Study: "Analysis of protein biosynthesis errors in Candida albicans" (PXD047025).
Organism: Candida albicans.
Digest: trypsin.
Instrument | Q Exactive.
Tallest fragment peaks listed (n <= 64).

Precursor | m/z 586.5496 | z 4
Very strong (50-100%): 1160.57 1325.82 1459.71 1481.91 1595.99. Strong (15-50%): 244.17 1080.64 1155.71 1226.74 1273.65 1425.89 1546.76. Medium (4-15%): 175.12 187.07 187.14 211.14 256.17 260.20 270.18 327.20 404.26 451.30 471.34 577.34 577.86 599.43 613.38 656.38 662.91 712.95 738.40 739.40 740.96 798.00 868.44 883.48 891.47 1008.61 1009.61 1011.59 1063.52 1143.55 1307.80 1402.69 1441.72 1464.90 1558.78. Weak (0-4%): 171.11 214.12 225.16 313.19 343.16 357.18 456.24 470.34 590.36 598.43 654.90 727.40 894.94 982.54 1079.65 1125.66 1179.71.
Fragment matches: y1 = 175.12; y3 = 404.26; y7 = 891.47; y9 = 1063.52; y10 = 1160.57; y11 = 1273.65; y12 = 1402.69; y13 = 1459.71; y14 = 1558.78; y16²⁺ = 894.94; b2 = 214.12; b3 = 343.16; b4 = 456.24; int(NEL) = 357.18
Likeliest peptide: VNELVTEVGELPGDESRDKTR 99%
PTMs: none; Chemical formula: C97H163N29O38; Precursor mass error: -0.9 ppm; Share of listed intensity explained: 29%; From protein: Clathrin light chain (CLC1, Q5AMQ2); Position in protein: 183-203; Protein's organism: Candida albicans; Observed mass: 2342.169 Da; Stretches of unproven order: V1-N2, T6-E7, G13-D14, E15-D18, K19-T20